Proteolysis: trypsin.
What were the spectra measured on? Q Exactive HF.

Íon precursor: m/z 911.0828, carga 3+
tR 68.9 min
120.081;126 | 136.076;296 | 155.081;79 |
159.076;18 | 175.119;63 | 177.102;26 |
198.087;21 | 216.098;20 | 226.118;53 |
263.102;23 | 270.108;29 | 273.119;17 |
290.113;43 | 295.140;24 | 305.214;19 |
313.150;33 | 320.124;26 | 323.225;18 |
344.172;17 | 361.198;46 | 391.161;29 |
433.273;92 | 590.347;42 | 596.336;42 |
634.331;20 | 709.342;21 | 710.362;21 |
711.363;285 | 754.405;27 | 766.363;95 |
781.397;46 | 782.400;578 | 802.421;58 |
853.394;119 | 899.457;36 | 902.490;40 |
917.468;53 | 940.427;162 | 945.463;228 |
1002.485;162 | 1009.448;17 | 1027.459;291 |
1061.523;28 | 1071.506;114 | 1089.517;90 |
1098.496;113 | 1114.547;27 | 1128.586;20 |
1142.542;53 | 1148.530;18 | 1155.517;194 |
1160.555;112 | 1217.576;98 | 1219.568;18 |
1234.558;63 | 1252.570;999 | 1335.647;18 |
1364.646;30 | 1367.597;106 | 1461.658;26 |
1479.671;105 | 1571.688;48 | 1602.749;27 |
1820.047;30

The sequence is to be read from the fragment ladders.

For precursor m/z 911.0828 and charge 3+: neutral mass 2730.227 Da.

Take water plus a proton (19.018) as the start and read the y series from the C-terminus:
y1 175.119: +156.101 = R
y2 361.198: +186.079 = W
y 709.342: +348.144 = residues left unassigned
y 766.363: +57.021 = G
y 853.394: +87.031 = S
y 940.427: +87.033 = S
y 1027.459: +87.032 = S
y 1098.496: +71.037 = A
y 1155.517: +57.021 = G
y 1252.570: +97.053 = P
y 1367.597: +115.027 = D
y 1571.688: +204.091 = a gap that could be F + G
Delta mass, final y ion to intact peptide (MH+): 1159.55 = residues left unassigned

Start at 1.007 (a proton) and follow the b series from the N-terminus:
b1 433.273: +432.266 = Q with the terminal +304.21
b2 596.336: +163.063 = Y
b3 711.363: +115.027 = D
b4 782.400: +71.037 = A
b5 945.463: +163.063 = Y
b6 1002.485: +57.022 = G
b7 1089.517: +87.032 = S
b8 1160.555: +71.038 = A
b9 1217.576: +57.021 = G
b10 1364.646: +147.070 = F
b11 1479.671: +115.025 = D

Sequence with mass gaps: [TMTpro]-QYDAYGSAGFDPGASSSG<348.144>WR.

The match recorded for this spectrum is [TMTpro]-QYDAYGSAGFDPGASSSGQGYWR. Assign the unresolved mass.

QGY accounts for the 348.144 gap (calc. 348.143).
Calculated mass 2730.227 Da; observed 2730.227 Da.

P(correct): 0.99
Interpreted peaks:
120.081: imm(F)
136.076: imm(Y)
155.081: internal PG
159.076: internal SA
175.119: y1
198.087: internal GSA-H2O
216.098: internal GSA
226.118: internal PGA
263.102: internal FD
270.108: internal DPG
273.119: internal SGQ
305.214: cleaved tag
313.150: internal PGAS
320.124: internal GFD
344.172: y2-NH3
361.198: y2
391.161: internal AGFD
433.273: b1
596.336: b2
709.342: y5
711.363: b3
754.405: a4
766.363: y6
782.400: b4
853.394: y7
917.468: a5
940.427: y8
945.463: b5
1002.485: b6
1009.448: y9-H2O
1027.459: y9
1061.523: a7
1071.506: b7-H2O
1089.517: b7
1098.496: y10
1142.542: b8-H2O
1155.517: y11
1160.555: b8
1217.576: b9
1234.558: y12-H2O
1252.570: y12
1364.646: b10
1367.597: y13
1461.658: b11-H2O
1479.671: b11
1571.688: y15